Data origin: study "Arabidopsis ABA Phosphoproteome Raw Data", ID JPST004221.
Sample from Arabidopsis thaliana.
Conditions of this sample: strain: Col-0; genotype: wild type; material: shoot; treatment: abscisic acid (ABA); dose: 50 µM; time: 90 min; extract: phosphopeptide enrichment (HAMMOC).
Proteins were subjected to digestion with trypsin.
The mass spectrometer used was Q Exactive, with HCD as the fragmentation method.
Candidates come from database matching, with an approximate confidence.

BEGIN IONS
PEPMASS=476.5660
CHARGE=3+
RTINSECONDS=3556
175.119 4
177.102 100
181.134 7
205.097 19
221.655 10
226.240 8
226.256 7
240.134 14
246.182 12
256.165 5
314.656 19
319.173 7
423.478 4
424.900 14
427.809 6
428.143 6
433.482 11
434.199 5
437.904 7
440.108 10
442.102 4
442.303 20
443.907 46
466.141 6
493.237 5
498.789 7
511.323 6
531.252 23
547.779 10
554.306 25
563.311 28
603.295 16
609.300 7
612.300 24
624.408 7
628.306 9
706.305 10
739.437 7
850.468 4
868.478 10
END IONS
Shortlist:
1) GFEKEDLS[+79.9663]PVVK (99%)
Chemical formula: C61H99N14O23P; Mass error: +1.2 ppm; Matched intensity: 63%; Bond coverage: 6 of 11; Order not shown by the fragments: G1-F2, K4-D6, P9-V10, V11-K12
Peak labels:
177.102	a2
443.907	prec-H3PO4+++
563.311	y10-H3PO4++
612.300	y10++
442.303	y4
205.097	b2
603.295	y10-H2O++
246.182	y2
868.478	y8-H3PO4
547.779	y9++
221.655	y4++
706.305	b6
609.300	y5
498.789	y9-H3PO4++
739.437	y7-H3PO4
624.408	y6-H3PO4
511.323	y5-H3PO4
493.237	b9-H3PO4++
256.165	y5-H3PO4++